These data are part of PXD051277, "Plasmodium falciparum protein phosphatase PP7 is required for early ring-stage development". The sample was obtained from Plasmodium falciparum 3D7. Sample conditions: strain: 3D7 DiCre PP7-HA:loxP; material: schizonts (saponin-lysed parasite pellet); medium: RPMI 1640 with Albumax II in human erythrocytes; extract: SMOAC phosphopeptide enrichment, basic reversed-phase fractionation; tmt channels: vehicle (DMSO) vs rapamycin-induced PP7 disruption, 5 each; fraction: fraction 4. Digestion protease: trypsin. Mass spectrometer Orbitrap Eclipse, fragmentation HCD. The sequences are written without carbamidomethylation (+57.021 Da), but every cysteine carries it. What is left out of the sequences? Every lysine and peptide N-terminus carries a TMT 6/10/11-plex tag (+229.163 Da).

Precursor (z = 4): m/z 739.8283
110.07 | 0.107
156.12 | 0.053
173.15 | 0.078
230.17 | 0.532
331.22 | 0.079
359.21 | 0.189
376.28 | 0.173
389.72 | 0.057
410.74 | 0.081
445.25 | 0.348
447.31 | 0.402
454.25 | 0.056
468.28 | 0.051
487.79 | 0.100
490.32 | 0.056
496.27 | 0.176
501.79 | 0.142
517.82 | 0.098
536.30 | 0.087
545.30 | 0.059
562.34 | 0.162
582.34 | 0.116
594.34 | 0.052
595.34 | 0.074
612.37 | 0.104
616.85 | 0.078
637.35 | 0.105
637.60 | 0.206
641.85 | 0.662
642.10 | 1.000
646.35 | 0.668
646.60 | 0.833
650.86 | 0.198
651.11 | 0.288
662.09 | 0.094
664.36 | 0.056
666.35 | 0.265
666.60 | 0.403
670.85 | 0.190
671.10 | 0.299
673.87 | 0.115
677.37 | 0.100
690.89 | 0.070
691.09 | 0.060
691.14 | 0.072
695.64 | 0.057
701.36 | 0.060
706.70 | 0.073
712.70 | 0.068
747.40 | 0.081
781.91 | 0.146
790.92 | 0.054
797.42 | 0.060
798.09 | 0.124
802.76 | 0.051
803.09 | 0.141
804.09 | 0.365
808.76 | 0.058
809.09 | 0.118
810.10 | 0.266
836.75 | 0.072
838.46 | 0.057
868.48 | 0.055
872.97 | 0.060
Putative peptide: EHVS[Phospho]RS[Phospho]IS[Phospho]FNS[Phospho]EKDDAK
Assignment confidence: fairly high, 95%
Elemental formula: C105[13C]12H193N28[15N]3O49P4
Monoisotopic mass: 2955.2828 Da
Bonds covered: 9 of 16
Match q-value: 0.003
Protein match: Serine/arginine-rich splicing factor 12 (PF3D7_0503300, Q8I468)
Position in protein: 248-264
Taxon: Plasmodium falciparum
Observed mass: 2955.284 Da
Order not shown by the fragments: S4-S11
Interpreted peaks:
y1: 376.28
y2: 447.31
y3: 562.34
y4: 677.37
y5++: 517.82
y6++: 582.34
b1: 359.21
b2: 496.27
b3: 595.34
y7-H3PO4++: 616.85
y8-H3PO4++: 673.87
y9-H3PO4++: 747.40
b4-H3PO4: 664.36
b5-H3PO4++: 410.74
a1: 331.22
a2: 468.28
immonium H: 110.07
cleaved tag: 230.17